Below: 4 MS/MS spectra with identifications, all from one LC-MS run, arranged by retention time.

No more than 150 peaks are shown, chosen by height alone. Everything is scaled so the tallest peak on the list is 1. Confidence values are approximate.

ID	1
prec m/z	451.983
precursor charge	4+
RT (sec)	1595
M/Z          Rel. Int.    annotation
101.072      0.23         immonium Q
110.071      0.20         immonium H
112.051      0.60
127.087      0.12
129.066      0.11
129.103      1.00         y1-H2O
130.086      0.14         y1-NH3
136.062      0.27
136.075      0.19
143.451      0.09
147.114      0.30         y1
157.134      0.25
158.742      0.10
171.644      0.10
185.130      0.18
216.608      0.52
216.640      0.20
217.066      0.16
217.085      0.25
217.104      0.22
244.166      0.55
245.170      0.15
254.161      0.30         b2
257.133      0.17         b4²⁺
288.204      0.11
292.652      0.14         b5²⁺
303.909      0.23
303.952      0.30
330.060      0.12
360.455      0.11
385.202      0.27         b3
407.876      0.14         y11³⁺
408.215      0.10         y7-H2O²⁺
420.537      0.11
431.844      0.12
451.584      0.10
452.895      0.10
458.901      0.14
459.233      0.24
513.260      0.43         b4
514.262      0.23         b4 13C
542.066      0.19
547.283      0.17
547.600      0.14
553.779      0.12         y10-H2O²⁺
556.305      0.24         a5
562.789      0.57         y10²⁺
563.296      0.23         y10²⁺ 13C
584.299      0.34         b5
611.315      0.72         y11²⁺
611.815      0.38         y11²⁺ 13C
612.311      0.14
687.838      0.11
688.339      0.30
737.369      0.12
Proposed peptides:
* RPMQAPPGHDQDSLKK (prob. 90%)
Modified residues: none
Theoretical neutral mass: 1803.9050 Da
Explained intensity: 48%
Backbone bonds with an ion: 6 of 15
Species: Mus musculus
Neutral mass: 1803.903 Da

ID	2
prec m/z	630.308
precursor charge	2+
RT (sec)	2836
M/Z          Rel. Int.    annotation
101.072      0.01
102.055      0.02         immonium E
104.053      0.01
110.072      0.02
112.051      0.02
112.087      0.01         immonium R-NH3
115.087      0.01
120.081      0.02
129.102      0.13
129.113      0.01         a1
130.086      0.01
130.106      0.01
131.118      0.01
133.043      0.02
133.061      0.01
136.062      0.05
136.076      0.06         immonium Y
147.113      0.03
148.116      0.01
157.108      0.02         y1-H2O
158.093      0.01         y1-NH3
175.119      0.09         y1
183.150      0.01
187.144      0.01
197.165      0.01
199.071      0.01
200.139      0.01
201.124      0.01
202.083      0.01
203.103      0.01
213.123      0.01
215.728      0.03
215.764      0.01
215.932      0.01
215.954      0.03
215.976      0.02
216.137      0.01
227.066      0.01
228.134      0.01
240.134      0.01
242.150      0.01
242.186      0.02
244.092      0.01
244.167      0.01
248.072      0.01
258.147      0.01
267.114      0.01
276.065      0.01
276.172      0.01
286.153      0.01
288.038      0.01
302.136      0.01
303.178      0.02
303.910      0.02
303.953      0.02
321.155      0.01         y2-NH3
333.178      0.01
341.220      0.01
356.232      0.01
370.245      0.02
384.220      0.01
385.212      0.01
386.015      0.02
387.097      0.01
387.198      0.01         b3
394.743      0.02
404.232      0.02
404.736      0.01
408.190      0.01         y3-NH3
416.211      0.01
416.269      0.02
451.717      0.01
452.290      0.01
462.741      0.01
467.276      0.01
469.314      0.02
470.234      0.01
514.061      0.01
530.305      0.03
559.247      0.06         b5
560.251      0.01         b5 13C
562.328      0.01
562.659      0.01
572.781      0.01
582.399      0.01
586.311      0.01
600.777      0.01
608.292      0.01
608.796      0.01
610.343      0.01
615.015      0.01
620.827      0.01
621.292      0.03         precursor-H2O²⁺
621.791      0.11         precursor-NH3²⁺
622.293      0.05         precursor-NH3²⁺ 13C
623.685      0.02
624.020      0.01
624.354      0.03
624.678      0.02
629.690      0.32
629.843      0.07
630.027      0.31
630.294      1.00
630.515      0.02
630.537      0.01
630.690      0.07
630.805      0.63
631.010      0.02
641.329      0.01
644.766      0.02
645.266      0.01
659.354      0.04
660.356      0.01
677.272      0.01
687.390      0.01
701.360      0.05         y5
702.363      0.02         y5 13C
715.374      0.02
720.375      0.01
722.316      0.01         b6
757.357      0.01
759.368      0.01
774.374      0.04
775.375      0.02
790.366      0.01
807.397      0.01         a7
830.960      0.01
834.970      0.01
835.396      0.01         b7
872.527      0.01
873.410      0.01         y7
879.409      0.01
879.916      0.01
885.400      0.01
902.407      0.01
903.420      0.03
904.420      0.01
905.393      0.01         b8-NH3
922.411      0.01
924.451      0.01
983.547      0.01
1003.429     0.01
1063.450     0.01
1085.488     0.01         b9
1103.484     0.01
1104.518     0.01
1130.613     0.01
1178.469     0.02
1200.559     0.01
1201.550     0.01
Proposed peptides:
* RTEGDYLSYR (prob. 99%)
Modified residues: none
Theoretical neutral mass: 1258.5942 Da
Explained intensity: 14%
Backbone bonds with an ion: 5 of 9
Species: Mus musculus
Neutral mass: 1258.601 Da
Probable co-eluting peptide: LKQVIQDC[+57.0215]EDENIQR/3 at m/z 629.98, with b2 at 242.19; y2 at 303.18; b3 at 370.25; b4 at 469.31; y4 at 530.31; b5 at 582.40; y6 at 774.37; y7 at 903.42; y8 at 1063.45; y9 at 1178.47

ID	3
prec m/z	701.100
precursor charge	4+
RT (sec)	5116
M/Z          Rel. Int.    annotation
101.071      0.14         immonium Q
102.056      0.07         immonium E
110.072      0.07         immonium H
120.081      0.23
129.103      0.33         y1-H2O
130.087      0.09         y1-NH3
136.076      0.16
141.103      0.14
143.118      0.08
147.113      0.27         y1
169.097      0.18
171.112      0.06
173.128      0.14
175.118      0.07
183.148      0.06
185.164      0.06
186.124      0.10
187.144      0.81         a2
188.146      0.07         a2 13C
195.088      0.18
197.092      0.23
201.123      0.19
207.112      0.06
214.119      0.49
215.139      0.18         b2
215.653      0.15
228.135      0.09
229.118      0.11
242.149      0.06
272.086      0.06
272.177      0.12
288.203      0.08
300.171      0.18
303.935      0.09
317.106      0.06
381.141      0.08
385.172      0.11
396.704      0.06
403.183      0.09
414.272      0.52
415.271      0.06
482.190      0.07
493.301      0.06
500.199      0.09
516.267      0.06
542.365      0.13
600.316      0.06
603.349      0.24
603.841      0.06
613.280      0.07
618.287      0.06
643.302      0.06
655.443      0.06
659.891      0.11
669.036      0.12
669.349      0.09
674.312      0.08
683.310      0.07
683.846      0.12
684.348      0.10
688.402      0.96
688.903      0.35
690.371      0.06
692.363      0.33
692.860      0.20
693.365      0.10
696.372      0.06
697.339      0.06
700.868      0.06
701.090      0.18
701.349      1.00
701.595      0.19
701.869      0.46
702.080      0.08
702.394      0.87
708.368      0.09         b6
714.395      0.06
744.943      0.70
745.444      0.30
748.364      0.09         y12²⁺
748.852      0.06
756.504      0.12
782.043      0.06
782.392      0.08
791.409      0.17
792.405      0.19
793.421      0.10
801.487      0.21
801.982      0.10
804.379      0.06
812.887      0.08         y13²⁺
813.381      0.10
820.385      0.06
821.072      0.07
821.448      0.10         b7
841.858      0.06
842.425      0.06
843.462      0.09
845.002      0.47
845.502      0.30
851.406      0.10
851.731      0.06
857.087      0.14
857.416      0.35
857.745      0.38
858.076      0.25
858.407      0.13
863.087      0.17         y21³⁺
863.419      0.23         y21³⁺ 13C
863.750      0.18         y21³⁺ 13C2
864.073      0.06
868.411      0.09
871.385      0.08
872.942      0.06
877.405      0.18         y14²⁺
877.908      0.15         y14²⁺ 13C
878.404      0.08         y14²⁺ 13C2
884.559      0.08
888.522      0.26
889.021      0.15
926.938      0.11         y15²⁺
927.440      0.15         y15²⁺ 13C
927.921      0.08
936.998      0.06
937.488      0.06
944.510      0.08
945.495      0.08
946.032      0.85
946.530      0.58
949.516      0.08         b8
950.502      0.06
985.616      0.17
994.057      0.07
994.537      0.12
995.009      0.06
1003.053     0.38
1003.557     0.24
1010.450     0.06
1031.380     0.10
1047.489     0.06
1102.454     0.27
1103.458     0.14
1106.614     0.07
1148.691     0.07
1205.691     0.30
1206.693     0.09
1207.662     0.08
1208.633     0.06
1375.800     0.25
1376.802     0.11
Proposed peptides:
* TIQDHLLQVEESKDQMEKEMLEK (prob. 90%)
Modified residues: none
Theoretical neutral mass: 2800.3623 Da
Explained intensity: 15%
Backbone bonds with an ion: 8 of 22
Species: Mus musculus
Neutral mass: 2800.371 Da

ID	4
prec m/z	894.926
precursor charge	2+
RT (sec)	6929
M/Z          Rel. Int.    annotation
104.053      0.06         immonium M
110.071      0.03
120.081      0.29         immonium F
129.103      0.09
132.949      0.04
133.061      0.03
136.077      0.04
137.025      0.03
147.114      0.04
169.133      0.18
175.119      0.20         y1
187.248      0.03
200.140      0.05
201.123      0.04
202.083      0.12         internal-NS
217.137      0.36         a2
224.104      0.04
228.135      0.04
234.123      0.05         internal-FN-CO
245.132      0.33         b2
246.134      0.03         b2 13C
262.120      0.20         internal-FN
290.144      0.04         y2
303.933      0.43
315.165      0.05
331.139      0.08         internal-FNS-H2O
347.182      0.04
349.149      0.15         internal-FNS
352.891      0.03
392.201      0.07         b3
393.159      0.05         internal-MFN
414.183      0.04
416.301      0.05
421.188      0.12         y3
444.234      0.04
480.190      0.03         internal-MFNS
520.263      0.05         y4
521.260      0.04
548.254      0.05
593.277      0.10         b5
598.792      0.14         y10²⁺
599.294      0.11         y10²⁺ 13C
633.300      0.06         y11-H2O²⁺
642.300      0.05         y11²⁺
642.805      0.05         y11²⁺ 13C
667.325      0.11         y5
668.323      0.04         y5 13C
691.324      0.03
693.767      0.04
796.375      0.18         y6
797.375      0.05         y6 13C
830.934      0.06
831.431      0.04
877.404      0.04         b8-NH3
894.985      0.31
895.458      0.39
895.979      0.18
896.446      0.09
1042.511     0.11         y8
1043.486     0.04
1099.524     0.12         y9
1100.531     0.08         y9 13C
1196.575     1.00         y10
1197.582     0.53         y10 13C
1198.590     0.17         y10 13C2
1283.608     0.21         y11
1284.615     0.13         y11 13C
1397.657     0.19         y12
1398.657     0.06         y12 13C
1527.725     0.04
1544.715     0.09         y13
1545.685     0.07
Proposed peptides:
* LMFNSPGFVEFVMDR (prob. 99%)
Modified residues: none
Theoretical neutral mass: 1787.8375 Da
Explained intensity: 68%
Backbone bonds with an ion: 12 of 14
Species: Mus musculus
Neutral mass: 1787.837 Da

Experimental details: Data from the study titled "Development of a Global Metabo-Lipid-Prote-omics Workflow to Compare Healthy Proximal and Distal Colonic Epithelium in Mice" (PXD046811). The sample was obtained from Mus musculus. The sample: genotype: wild type; health: healthy. The proteins underwent trypsin digestion. Peptides were fragmented with HCD and the spectra were recorded on Q Exactive HF-X.